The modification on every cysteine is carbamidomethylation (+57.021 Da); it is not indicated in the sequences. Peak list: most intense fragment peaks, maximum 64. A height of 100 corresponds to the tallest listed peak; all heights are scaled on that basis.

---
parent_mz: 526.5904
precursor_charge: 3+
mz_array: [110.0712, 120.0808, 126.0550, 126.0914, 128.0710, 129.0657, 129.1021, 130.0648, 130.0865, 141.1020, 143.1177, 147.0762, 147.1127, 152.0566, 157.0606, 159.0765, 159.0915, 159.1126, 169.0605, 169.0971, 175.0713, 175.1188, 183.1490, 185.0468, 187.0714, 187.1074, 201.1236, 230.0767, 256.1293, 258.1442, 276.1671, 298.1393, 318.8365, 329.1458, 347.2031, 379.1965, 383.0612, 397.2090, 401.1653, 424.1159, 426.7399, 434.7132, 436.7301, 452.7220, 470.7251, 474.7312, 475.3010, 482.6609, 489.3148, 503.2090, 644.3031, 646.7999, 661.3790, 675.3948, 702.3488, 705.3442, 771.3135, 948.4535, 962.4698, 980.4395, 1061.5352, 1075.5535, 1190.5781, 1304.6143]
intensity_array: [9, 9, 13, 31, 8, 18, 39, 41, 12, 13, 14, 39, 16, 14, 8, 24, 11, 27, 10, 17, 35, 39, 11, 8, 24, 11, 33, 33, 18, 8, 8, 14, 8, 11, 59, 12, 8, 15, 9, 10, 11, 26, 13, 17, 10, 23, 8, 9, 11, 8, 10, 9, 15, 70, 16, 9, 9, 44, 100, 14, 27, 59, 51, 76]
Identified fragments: no ion series assigned
Interpretation: unknown
Precursor neutral mass: 1576.749 Da

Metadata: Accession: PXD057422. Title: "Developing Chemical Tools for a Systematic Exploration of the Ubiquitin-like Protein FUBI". The sample originates from Homo sapiens. The sample: strain: HEK293T; material: cell lysate pulldown; extract: neutravidin affinity pulldown. Proteolysis was carried out with trypsin. Tandem mass spectra were obtained on Orbitrap Exploris 480. The peak lists were processed by MaxQuant, which moves fragments of known charge to their 1+ m/z.